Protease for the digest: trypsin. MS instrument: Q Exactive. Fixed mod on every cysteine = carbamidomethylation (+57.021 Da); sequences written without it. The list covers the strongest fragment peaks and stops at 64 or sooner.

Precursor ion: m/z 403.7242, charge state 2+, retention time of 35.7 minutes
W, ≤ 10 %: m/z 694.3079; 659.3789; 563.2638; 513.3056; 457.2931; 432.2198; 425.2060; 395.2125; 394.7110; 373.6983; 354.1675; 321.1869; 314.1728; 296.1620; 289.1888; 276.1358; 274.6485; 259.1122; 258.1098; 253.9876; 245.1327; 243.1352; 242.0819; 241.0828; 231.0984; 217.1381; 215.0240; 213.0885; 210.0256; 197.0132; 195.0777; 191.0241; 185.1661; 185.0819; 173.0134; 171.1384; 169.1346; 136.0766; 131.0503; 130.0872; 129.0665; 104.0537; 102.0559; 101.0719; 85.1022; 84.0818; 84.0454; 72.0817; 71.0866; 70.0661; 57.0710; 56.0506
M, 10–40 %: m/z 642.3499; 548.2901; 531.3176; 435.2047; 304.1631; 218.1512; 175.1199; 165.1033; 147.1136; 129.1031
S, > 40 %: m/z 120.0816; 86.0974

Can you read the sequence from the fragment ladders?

Converting the precursor at m/z 403.7242 (2+) to neutral mass gives 805.434 Da.

In the y series, reading runs from the C-terminus and begins at water plus a proton (19.018):
y1 147.1136: +128.0958 = K
y2 218.1512: +71.0376 = A
y3 289.1888: +71.0376 = A
y5 531.3176: +242.1288 = a gap consistent with E + L/I, or K + N
y6 659.3789: +128.0613 = Q
From the final y ion to the whole peptide (MH+): 147.06 = F

Putting the steps together: FQ[gap 242.1288]AAK. This is not a full sequence.

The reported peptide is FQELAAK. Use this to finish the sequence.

Gap 242.1288 -> EL (242.127)
Whole peptide: calculated 805.433 Da, measured 805.434.

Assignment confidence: 95%
Matched peaks:
84.0454	immonium E-H2O
84.0818	immonium K-NH3
86.0974	immonium L/I
101.0719	immonium Q
102.0559	immonium E
120.0816	immonium F
129.1031	y1-H2O
130.0872	y1-NH3
147.1136	y1
218.1512	y2
243.1352	EL internal
258.1098	QE internal
259.1122	b2-NH3
276.1358	b2
289.1888	y3
296.1620	ELA-H2O internal
314.1728	ELA internal
321.1869	y6-H2O++
395.2125	precursor-NH3++
513.3056	y5-H2O
531.3176	y5
642.3499	y6-NH3
659.3789	y6